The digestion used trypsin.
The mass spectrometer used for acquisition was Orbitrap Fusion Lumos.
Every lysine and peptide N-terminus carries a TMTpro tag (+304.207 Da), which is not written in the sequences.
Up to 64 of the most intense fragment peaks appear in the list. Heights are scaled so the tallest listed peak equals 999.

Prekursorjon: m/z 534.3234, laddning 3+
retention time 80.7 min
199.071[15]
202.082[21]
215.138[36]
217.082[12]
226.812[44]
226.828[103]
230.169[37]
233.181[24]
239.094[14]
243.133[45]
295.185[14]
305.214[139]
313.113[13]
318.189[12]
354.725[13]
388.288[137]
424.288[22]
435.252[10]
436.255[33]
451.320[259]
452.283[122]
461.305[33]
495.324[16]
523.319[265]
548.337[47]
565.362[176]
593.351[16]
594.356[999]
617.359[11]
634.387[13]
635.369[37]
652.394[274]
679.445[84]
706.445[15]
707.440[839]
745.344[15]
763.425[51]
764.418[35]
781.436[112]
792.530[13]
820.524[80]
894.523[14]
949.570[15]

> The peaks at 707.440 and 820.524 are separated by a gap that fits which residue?
The two peaks differ by 113.084; this matches leucine or isoleucine (L/I), residue mass 113.084.

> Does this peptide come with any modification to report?
No modifications to list.

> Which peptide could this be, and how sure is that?
FAALLESNK (99%)

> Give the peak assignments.
199.071 is int(ES-H2O), 202.082 is int(SN), 215.138 is int(LE-CO), 217.082 is int(ES), 243.133 is int(LE), 305.214 is whole tag, 318.189 is y3-NH3 2+, 424.288 is a1, 451.320 is y1, 452.283 is b1, 495.324 is a2, 523.319 is b2, 548.337 is y2-NH3, 565.362 is y2, 594.356 is b3, 634.387 is y3-H2O, 635.369 is y3-NH3, 652.394 is y3, 679.445 is a4, 707.440 is b4, 763.425 is y4-H2O, 781.436 is y4, 792.530 is a5, 820.524 is b5, 894.523 is y5, 949.570 is b6

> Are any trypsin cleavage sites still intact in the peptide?
Count: 0.

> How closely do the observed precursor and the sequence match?
We calculate m/z 534.3233, so the error is +0.1 ppm.

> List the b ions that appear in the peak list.
b1, b2, b3, b4, b5 and b6.

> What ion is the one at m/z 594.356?
The annotation at m/z 594.356 is b3, which stands for the first 3 residues (FAA), charge 1+.